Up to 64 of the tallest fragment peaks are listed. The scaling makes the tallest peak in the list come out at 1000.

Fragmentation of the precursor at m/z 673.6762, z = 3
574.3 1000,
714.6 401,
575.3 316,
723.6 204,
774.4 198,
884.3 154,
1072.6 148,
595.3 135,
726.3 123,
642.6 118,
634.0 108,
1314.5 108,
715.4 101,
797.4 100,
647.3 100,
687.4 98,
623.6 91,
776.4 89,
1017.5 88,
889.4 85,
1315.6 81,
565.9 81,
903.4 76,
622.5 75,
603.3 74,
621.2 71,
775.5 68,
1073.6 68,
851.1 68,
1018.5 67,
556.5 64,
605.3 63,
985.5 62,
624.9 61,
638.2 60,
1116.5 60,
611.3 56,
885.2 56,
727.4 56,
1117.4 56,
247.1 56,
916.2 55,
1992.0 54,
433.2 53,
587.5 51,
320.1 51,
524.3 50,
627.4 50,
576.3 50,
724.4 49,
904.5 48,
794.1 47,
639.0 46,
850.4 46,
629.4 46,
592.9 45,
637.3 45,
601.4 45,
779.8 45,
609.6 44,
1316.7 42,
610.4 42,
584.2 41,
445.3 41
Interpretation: GMMLDDLLQVESIPGSVSK
Est. probability: 0.99
Mods: none; Formula: C86H147N21O30S2; Calculated monoisotopic mass: 2018.0064 Da; Precursor mass error: +0.2 ppm; Explained intensity: 59%; Backbone bonds with an ion: 10 of 18; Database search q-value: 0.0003; Neutral mass: 2018.007 Da; Stretches of unproven order: G1-M2, D5-L7, P14-K19
Explained peaks: b(3) at 320.1, b(4) at 433.2, y(11)++ at 565.9, y(6) at 574.3, y(6) 13C at 575.3, y(12)++ at 622.5, b(11)++ at 623.6, y(7) at 687.4, b(13)-H2O++ at 714.6, b(13)++ at 723.6, y(8) at 774.4, y(8) 13C at 775.5, b(7) at 776.4, y(15)++ at 794.1, y(16)++ at 850.4, b(17)-H2O++ at 884.3, b(8) at 889.4, y(9) at 903.4, y(9) 13C at 904.5, y(17)++ at 916.2, y(10)-NH3 at 985.5, b(9) at 1017.5, b(9) 13C at 1018.5, b(10) at 1116.5, b(12)-H2O at 1314.5, b(12)-H2O 13C at 1315.6

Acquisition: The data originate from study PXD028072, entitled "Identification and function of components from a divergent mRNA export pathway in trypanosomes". The sample was prepared from Trypanosoma cruzi Dm28c. Recorded for this sample: strain: Dm28c; treatment: pull-down bait TcSub2. Protease: trypsin. The instrument was LTQ Orbitrap XL ETD. Fragment m/z values are accurate only to about 0.5.